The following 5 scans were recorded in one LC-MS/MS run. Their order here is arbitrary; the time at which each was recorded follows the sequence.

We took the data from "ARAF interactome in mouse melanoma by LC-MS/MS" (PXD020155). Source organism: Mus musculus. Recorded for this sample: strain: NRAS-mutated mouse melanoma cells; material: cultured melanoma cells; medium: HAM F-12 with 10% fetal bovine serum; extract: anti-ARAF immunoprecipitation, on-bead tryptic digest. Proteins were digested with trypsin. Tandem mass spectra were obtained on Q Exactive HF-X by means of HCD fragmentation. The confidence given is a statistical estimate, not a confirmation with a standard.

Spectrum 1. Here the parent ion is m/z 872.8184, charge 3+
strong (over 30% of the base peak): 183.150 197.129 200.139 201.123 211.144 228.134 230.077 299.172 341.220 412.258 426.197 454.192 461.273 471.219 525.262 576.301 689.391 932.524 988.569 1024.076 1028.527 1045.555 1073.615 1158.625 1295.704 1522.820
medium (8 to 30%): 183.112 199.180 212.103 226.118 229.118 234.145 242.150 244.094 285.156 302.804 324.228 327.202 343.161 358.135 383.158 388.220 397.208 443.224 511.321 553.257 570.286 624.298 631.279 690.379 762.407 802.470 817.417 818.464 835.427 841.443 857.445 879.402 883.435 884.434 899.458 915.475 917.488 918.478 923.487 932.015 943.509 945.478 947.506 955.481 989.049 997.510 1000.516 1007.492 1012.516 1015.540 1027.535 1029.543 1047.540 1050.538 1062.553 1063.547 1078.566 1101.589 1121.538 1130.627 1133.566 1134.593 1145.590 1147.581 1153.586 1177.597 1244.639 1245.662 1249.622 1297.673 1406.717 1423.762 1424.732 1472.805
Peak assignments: y2 +SK (234.145); y5 +GGL (461.273); y6 +N(deam) (576.301); y7 +L (689.391); y8 +I (802.470); y9 +D (917.488); y10 +Q (1045.555); y11 +I (1158.625); y12 +H (1295.704); y13 +Q (1423.762); y14 +V (1522.820); y15^2 +I (818.464); y17^2 +NL (932.015); y18^2 +I (988.569); y19^2 +A (1024.076); y20^2 +V (1073.615); b3 +GAD (244.094); b4 +N (358.135); b5 +L (471.219); b6 +V (570.286); y10-18 (1027.535); y10-17 (1028.527); y13-17 (1406.717); b5-17 (454.192); b6-17 (553.257); b7-17 (624.298); a5 (443.224); int GGL (228.134); int N(deam)GG (230.077); int AIN (299.172); int NLV (327.202); int INL (341.220); int DNL (343.161); int AINL (412.258); y17^2 iso1 (932.524)
Likeliest peptide: GADNLVAINLIVQHIQDILN(deam)GGLSK
Estimated probability: 99%
RT: 105.8 min

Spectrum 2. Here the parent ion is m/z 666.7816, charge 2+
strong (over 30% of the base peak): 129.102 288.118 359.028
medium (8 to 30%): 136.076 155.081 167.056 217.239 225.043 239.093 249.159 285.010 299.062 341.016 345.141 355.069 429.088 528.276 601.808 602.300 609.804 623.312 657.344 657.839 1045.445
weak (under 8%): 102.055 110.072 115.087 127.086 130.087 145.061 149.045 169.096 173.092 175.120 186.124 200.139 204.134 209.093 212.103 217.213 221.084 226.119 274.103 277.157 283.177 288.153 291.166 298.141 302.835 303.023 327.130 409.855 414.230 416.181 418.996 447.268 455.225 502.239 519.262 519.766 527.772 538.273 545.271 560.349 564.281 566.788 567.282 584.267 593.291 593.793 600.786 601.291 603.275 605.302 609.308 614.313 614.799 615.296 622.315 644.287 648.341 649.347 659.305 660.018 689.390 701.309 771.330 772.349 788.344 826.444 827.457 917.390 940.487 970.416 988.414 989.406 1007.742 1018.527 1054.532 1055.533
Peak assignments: y3 +PGD (288.118); y5 +AG (416.181); b2 +SG (145.061); b3 +E (274.103); b4 +A (345.141); b7 +KEG (659.305); b8 +E (788.344); b9 +E (917.390); b10 +A (988.414); b11 +G (1045.445); b4-18 (327.130); b5-18 (455.225); b6-18 (584.267); b10-18 (970.416); imm. E (102.055)
Likeliest peptide: SGEAKEGEEAGPGD
Estimated probability: 99%
RT: 19.1 min

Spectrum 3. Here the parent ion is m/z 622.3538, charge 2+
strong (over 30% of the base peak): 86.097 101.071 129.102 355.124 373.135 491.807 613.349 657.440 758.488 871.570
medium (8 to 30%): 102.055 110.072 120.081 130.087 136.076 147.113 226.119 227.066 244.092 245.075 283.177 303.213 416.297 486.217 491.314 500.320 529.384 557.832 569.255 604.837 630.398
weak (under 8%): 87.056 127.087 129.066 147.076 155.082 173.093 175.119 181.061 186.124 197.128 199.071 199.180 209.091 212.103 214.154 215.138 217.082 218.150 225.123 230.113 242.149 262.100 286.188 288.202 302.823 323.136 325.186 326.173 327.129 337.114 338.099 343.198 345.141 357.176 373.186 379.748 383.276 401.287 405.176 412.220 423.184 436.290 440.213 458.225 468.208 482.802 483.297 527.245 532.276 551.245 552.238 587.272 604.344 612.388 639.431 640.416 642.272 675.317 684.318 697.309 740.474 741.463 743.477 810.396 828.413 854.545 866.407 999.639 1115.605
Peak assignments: y1 +K (147.113); y2 +R (303.213); y3 +L (416.297); y4 +I (529.384); y5 +Q (657.440); y6 +T (758.488); y6^2 (379.748); y7 +L (871.570); y7^2 (436.290); y8 +Q (999.639); y8^2 (500.320); y9^2 +D (557.832); b2 +ED (245.075); b3 +Q (373.135); b4 +L (486.217); b5 +T (587.272); b7 +QI (828.413); y1-18 (129.102); y1-17 (130.087); y2-17 (286.188); y5-17 (640.416); y6-18 (740.474); y6-17 (741.463); y7-17 (854.545); y8-18^2 (491.314); y8-17^2 (491.807); b2-18 (227.066); b3-18 (355.124); b4-18 (468.208); b5-18 (569.255); b6-18 (697.309); b7-18 (810.396); a1 (102.055); a2 (217.082); a3 (345.141); a4 (458.225); parent-18^2 (613.349); int LT-18 (197.128); int TQ-18 (212.103); int QL-28 (214.154); int LT (215.138); int TQ (230.113); int QL (242.149); int DQ (244.092); int QLT-18 (325.186); int QLT (343.198); int DQL (357.176); int ILR (383.276); imm. L/I (86.097); imm. Q (101.071)
Likeliest peptide: EDQLTQILRK
Estimated probability: 99%
RT: 63.2 min

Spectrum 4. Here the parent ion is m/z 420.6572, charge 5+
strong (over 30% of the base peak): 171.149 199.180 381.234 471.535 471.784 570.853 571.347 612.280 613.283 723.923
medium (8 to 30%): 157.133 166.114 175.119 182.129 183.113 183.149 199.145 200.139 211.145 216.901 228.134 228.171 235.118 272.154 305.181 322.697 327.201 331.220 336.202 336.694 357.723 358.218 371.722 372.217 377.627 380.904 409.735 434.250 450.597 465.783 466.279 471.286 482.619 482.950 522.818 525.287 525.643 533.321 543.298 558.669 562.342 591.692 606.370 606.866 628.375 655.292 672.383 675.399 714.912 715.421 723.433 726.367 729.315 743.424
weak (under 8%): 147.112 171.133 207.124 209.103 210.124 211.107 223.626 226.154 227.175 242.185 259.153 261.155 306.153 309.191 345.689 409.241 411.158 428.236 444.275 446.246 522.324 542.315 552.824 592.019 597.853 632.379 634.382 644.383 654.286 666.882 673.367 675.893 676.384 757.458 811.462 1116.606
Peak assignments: y1 +R (175.119); y2 +R (331.220); y2^2 (166.114); y3 +N(deam) (446.246); y3^2 (223.626); y4 +P (543.298); y4^2 (272.154); y5^2 +F (345.689); y6^2 +K (409.735); y7^2 +I (466.279); y8^2 +L (522.818); y9^2 +P (571.347); y9^3 (381.234); y10^2 +A (606.866); y11^2 +H (675.399); y11^3 (450.597); y12^2 +P (723.923); y12^3 (482.950); y13^3 +K (525.643); y14^3 +V (558.669); y15^3 +V (591.692); y16^3 +Q (634.382); b2 +VV (199.145); b3 +Q (327.201); b8^2 (444.275); y3-18 (428.236); y4-18 (525.287); y11-17^2 (666.882); b3-18 (309.191); b4-17 (409.241); b9-17^2 (471.286); a2 (171.149); int KPHA (434.250)
Likeliest peptide: VVQVVKPHAPLIKFPN(deam)RR
Estimated probability: 99%
RT: 43.1 min

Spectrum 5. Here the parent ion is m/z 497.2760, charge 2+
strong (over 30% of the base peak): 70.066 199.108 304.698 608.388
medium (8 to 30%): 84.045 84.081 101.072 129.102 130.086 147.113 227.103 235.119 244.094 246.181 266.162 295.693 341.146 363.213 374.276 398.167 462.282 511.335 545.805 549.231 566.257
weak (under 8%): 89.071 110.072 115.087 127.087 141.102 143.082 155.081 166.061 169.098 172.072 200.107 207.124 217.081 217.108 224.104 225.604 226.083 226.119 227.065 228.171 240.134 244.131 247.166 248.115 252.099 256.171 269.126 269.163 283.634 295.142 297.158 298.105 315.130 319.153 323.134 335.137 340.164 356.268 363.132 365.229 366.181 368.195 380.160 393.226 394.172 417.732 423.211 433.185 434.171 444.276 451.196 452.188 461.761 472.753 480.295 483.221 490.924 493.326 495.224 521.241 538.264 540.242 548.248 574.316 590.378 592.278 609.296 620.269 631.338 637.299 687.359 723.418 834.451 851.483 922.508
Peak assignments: y1 +K (147.113); y2 +V (246.181); y3 +K (374.276); y4 +H (511.335); y4^2 (256.171); y5 +P (608.388); y5^2 (304.698); y6 +D (723.418); y8 +AQ (922.508); y8^2 (461.761); b2 +AA (143.082); b5 +QDP (483.221); y1-18 (129.102); y1-17 (130.086); y2-18 (228.171); y3-18 (356.268); y4-18 (493.326); y7-17 (834.451); b7-17^2 (366.181); a2 (115.087); int AQD (315.130); int QDP (341.146); int PHK (363.213); int HKV (365.229); int PHKV (462.282); imm. P (70.066); imm. Q-17 (84.045); imm. K-17 (84.081); imm. Q (101.072); imm. H (110.072)
Likeliest peptide: AAQDPHKVK
Estimated probability: 99%
RT: 24.6 min